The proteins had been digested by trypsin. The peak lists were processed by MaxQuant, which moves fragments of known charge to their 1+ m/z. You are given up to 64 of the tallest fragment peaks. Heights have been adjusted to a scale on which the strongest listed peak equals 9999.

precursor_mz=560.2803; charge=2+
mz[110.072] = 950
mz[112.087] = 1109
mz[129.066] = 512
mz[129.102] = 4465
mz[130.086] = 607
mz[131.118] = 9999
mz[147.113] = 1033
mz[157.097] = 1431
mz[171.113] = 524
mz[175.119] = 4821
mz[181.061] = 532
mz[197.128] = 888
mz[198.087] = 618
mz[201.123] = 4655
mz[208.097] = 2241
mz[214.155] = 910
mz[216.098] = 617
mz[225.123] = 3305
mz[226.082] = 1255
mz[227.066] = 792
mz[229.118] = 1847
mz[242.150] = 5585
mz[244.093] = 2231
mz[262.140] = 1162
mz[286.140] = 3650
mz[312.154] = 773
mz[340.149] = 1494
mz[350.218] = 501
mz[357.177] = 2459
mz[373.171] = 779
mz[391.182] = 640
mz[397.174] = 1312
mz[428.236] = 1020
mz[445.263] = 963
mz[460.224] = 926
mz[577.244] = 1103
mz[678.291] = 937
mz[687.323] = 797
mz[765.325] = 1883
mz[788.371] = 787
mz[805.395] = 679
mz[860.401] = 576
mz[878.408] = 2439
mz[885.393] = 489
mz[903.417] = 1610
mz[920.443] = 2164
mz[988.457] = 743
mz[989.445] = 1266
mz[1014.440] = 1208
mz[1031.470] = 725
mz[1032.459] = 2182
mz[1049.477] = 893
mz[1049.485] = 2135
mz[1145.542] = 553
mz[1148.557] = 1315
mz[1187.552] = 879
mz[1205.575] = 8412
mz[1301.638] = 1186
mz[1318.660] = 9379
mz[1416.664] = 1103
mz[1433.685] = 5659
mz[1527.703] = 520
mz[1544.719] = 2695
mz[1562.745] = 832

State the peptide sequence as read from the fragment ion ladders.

The precursor m/z of 560.2803 at charge 2+ translates to a neutral mass of 1118.546 Da.

y-ion series, C-terminus onward, starting at 19.018 (water plus a proton):
y1 147.113: +128.095 = K
y2 262.140: +115.027 = D
y3 391.182: +129.042 = E
y? 577.244: +186.062 = a mass that would fit W, or A + D, or E + G
y? 678.291: +101.047 = T
y? 765.325: +87.034 = S
y? 878.408: +113.083 = L/I
From the last y ion to the intact peptide (MH+): 241.15 = a mass that would fit L/I + Q

That gives {241.15}LST{186.062}EDK; these steps do not settle the rest. Mass does not tell L from I, so L stands for either.

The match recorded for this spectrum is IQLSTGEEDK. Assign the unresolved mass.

241.15 = IQ (calculated 241.143)
186.062 = GE (calculated 186.064)
The peptide's calculated mass is 1118.546 Da.

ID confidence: 99%
Ion assignments: y1+ (147.113) | y2+ (262.140) | y3+ (391.182) | y5+ (577.244) | y6+ (678.291) | y7+ (765.325) | y8+ (878.408) | b2+ (242.150) | y1-H2O+ (129.102) | y1-NH3+ (130.086) | y3-H2O+ (373.171) | y8-H2O+ (860.401) | y9-H2O+ (988.457) | y9-NH3+ (989.445) | b2-NH3+ (225.123) | a2+ (214.155)